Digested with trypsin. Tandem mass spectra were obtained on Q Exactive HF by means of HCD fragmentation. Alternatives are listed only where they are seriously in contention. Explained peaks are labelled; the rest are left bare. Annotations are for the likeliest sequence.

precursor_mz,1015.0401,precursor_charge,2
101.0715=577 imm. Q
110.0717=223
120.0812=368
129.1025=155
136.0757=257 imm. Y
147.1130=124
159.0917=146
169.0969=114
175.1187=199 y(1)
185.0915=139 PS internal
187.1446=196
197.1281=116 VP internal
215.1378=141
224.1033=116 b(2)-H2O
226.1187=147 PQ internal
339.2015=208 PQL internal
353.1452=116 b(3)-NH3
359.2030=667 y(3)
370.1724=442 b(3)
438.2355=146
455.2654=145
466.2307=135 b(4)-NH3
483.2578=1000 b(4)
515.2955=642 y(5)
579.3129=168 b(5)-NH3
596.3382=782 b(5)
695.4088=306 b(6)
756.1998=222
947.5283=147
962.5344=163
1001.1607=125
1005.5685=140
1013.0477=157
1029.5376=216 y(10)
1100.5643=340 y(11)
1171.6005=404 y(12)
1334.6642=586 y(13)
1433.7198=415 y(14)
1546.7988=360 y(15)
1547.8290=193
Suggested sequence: [Carbamidomethyl]-SPQLLVYAATNLADGVPSR (likely)